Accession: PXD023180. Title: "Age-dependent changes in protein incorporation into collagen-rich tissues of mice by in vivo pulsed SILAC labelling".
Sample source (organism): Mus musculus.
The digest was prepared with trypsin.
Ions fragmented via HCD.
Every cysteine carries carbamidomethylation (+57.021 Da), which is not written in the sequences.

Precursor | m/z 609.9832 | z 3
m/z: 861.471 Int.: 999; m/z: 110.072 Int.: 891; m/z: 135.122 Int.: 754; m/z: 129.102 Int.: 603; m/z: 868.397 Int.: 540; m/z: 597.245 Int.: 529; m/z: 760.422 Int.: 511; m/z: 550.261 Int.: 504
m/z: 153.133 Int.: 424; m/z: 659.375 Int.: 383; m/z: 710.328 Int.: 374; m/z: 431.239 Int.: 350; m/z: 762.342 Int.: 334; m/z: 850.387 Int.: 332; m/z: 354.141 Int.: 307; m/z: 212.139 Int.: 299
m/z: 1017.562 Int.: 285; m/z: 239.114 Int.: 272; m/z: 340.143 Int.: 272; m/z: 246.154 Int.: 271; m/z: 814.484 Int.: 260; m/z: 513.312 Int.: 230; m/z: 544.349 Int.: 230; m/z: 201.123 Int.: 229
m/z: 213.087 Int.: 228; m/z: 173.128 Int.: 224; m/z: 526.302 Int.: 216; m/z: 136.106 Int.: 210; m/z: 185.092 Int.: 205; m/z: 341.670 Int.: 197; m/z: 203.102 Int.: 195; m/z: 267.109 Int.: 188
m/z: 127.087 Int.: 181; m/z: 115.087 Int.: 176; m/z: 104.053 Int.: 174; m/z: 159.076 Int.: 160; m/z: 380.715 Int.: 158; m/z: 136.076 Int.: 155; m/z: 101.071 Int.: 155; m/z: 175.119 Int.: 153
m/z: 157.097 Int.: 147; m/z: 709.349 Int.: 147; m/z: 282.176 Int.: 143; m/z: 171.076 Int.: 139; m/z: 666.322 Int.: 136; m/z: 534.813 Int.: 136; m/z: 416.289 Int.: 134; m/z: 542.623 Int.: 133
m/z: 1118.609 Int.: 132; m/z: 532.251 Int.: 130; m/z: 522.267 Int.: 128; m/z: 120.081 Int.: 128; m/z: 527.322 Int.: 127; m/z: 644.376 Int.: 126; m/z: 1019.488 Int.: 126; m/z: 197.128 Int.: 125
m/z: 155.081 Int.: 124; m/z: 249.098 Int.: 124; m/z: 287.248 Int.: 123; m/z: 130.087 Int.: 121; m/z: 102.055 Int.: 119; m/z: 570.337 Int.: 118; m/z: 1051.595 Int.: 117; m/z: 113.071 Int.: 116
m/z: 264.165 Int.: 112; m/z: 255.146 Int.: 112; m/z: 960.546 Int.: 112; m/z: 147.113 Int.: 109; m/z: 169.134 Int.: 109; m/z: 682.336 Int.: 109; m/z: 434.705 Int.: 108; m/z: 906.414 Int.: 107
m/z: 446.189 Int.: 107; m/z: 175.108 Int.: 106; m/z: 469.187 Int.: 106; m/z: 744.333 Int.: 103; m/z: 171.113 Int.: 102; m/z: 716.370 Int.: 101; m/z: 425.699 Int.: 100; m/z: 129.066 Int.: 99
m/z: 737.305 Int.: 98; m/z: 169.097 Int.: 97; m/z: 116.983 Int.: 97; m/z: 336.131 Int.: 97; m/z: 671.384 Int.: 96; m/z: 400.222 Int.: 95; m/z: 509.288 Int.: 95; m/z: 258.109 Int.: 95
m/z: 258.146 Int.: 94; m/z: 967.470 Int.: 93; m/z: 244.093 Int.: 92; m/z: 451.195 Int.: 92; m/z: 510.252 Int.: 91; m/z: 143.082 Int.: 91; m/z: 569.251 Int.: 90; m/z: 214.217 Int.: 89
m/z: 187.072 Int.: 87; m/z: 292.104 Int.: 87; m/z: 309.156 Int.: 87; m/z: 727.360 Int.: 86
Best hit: MAHEGALTGVTTDQK[+6.0201]EK[+6.0201] (prob. 0.99)
Mods: a heavy SILAC label on K15 and a heavy SILAC label on K17 | Elemental formula: C63[13C]12H126N22O28S | Calculated mass: 1826.9235 Da | Precursor error: +2.3 ppm | Cleavages seen: 14 of 16 | Protein match: Titin (Ttn, A2ASS6) | Species: Mus musculus | Observed mass: 1826.928 Da
Explained peaks: 101.07 Q immonium, 102.06 E immonium, 104.05 M immonium, 110.07 H immonium, 129.07 int. GA, 129.10 int. GV-CO, 135.12 y1-H2O, 136.11 y1-NH3, 153.13 y1, 157.10 int. GV, 159.08 int. TG, 173.13 int. VT-CO, 175.11 int. TT-CO, 185.09 int. TT-H2O, 187.07 int. EG, 201.12 int. VT, 203.10 int. TT, 239.11 int. HE-CO, 244.09 int. DQ, 249.10 int. HE-H2O, 258.11 int. EGA, 258.15 int. TGV, 264.17 y2-H2O, 267.11 int. HE, 282.18 y2, 340.14 b3, 380.72 y6++, 416.29 y3, 425.70 b9-H2O++, 431.24 y7++, 434.71 b9++, 446.19 int. TTDQ, 469.19 b4, 509.29 y9++, 527.32 y4-NH3, 542.62 y15+++, 544.35 y4, 569.25 a6, 597.25 b6, 659.38 y5, 682.34 a7, 710.33 b7, 760.42 y6, 850.39 b9-H2O, 861.47 y7, 868.40 b9, 960.55 y8, 967.47 b10, 1017.56 y9, 1118.61 y10